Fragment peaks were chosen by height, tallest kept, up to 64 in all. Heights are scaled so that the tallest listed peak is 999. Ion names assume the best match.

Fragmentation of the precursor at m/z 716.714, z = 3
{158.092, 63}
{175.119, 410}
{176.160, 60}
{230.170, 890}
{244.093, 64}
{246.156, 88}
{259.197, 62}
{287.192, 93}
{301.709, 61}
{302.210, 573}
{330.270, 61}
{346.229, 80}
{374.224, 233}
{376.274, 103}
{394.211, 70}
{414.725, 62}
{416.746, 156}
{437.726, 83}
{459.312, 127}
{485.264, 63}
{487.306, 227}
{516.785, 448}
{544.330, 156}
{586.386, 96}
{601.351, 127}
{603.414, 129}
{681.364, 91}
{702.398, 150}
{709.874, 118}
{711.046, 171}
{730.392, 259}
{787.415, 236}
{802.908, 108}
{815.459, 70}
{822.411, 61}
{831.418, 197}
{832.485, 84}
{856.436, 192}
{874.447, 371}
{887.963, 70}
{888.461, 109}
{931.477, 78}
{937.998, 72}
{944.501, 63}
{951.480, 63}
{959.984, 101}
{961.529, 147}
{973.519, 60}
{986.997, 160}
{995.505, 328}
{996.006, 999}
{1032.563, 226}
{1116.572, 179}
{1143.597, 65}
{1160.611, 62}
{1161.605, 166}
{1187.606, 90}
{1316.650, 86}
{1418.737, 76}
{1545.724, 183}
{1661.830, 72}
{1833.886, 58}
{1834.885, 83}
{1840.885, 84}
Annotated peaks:
  175.119 y1
  246.156 y2
  603.414 y3
  302.210 y3^2
  832.485 y5
  416.746 y5^2
  961.529 y6
  1032.563 y7
  516.785 y7^2
  1161.605 y8
  681.364 y10^2
  1418.737 y11
  709.874 y11^2
  802.908 y13^2
  1661.830 y14
  831.418 y14^2
  887.963 y15^2
  931.477 y16^2
  287.192 b1
  374.224 b2
  487.306 b3
  544.330 b4
  601.351 b5
  730.392 b6
  787.415 b7
  874.447 b8
  1116.572 b10
  1187.606 b11
  1316.650 b12
  1545.724 b14
  158.092 y1-NH3
  586.386 y3-NH3
  815.459 y5-NH3
  944.501 y6-NH3
  1143.597 y8-H2O
  822.411 y14-H2O^2
  856.436 b8-H2O
  259.197 a1
  346.229 a2
  459.312 a3
  702.398 a6
  711.046 p-NH3^3
  244.093 int(EN)
  230.170 intact tag
  888.461 y15^2+i
Top hit: [TMT6plex]-GSLGGEGSLEAENDK[TMT6plex]AR
Certainty: 0.99
Lower-ranked matches: n/a
PTMs: a TMT 6/10/11-plex tag on the N-terminus and a TMT 6/10/11-plex tag on K15
Chemical formula: C83[13C]8H152N24[15N]2O33
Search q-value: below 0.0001
Observed mass: 2147.120 Da
Order not shown by the fragments: N13-D14

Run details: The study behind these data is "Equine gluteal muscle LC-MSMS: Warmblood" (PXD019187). The analysed material came from Equus caballus. Conditions of this sample: strain: Warmblood; material: gluteus medius muscle; mixed groups: myofibrillar myopathy and control horses in one TMT10 set; extract: RIPA buffer protein extract, tryptic peptides. Digested with trypsin. Acquisition was done on Q Exactive HF.